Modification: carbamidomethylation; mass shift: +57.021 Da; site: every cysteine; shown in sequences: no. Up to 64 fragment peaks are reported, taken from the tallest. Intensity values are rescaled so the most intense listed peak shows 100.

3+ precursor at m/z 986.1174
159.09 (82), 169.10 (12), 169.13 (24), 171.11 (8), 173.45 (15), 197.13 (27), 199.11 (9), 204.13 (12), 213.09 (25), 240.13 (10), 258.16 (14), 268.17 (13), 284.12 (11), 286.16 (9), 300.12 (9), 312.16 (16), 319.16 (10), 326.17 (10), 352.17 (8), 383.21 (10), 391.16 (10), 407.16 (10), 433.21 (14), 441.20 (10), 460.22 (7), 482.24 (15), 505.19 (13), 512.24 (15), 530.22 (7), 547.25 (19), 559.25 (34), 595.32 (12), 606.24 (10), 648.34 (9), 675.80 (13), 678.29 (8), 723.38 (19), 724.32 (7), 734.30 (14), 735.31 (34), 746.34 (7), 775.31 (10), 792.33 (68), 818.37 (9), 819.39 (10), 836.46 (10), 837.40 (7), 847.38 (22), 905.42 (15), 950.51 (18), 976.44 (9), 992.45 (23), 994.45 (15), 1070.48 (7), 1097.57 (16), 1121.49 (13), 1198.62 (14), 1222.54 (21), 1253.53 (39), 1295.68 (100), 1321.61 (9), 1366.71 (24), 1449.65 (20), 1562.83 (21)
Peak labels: {"204.13": "y(2) +GK", "319.16": "y(3) +D", "433.21": "y(4) +N", "547.25": "y(5) +N", "678.29": "y(6) +M", "735.31": "y(7) +G", "792.33": "y(8) +G", "905.42": "y(9) +I", "992.45": "y(10) +S", "1121.49": "y(11) +E", "1222.54": "y(12) +T", "1321.61": "y(13) +V", "199.11": "b(2) +TP", "606.24": "b(5) +EYD", "734.30": "b(6) +Q", "847.38": "b(7) +L", "994.45": "b(8) +F", "1253.53": "b(11) +SGD", "1449.65": "b(13) +PV", "530.22": "y(5)-NH3", "775.31": "y(8)-NH3", "976.44": "b(8)-H2O", "171.11": "a(2)", "819.39": "a(7)", "169.13": "int. PV-CO", "197.13": "int. PV", "213.09": "int. DP", "258.16": "int. VW-CO", "286.16": "int. VW", "312.16": "int. DPV", "383.21": "int. PVW", "407.16": "int. YDQ", "505.19": "int. PEYD", "746.34": "int. PEYDQL", "159.09": "W immonium"}
Putative IDs: {"TPEYDQLFSGDPVWVTESIGGMNNDGK": "confident, 99%"}
Mods: none
Chemical formula: C129H190N32O46S
Intensity explained: 59%
Backbone bonds with an ion: 19 of 26
Source protein: Formate acetyltransferase (pflB, D5RDZ7)
Species: Fusobacterium nucleatum
Order not fixed by the main ion series: T1-P2, E3-D5, S9-D11, P12-V13, G26-K27
Likely also present: GFDPAAPDVEAPDLPVAPTFNIQLGSYR/3 at m/z 986.49, with y(4) 482.24, b(6) 559.25, y(5) 595.32, y(6) 723.38, y(7) 836.46, y(8) 950.51, b(11) 1070.48, y(9) 1097.57, y(10) 1198.62, y(11) 1295.68, y(12) 1366.71, y(14) 1562.83

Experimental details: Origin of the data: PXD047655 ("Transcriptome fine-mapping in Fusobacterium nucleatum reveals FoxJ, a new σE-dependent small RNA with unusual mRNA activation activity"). Sample from Fusobacterium nucleatum subsp. nucleatum ATCC 23726. Experimental condition: strain: ATCC 23726; material: cells; genome: NZ_CP028109.1. The proteins were cleaved with trypsin. Peptides were fragmented with HCD and the spectra were recorded on Orbitrap Fusion.